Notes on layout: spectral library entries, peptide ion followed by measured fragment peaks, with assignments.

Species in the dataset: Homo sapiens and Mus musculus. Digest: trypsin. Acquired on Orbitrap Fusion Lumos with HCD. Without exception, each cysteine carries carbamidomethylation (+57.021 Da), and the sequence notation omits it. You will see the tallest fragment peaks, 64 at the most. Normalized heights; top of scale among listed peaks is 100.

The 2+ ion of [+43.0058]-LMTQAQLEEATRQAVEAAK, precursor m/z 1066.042
147.112 <29> = y(1)
157.097 <15> = b(1)
178.279 <100>
218.150 <19> = y(2)
288.138 <29> = b(2)
289.187 <29> = y(3)
371.174 <18> = b(3)-H2O
389.184 <19> = b(3)
418.229 <28> = y(4)
531.297 <11>
531.797 <19>
588.281 <36> = b(5)
607.257 <29>
607.759 <32>
649.802 <13>
663.799 <51>
673.827 <14>
723.334 <22>
737.333 <57>
772.400 <9> = y(14)^2
793.871 <16>
794.377 <19>
808.399 <10>
863.432 <13> = y(16)-NH3^2
871.956 <10> = y(16)^2
922.469 <11> = y(17)^2
922.976 <19> = y(17)^2 13C
961.995 <9>
973.542 <14> = y(9)
988.002 <12> = y(18)^2
988.499 <27> = y(18)^2 13C
1027.524 <11>
1032.099 <10>
1036.031 <10>
1044.549 <47>
1045.042 <89>
1051.504 <13>
1057.032 <11> = p-H2O^2
1057.532 <47> = p-NH3^2
1058.028 <69> = p-NH3^2 13C
1060.862 <11>
1061.578 <11>
1075.812 <9>
1122.539 <12>
1173.623 <14> = y(11)
1174.627 <17> = y(11) 13C
1282.656 <11>
1302.661 <26> = y(12)
1346.654 <11>
1347.641 <13>
1415.738 <37> = y(13)
1517.741 <22>
1526.771 <12> = y(14)-NH3
1543.802 <21> = y(14)
1544.802 <35> = y(14) 13C
1614.829 <38> = y(15)
1713.848 <15> = b(15)
1714.859 <21> = b(15) 13C
1743.912 <14>
1757.846 <10>
1842.890 <13> = b(16)
1914.918 <11>
1985.021 <10>
1985.961 <16>
Match probability: 0.85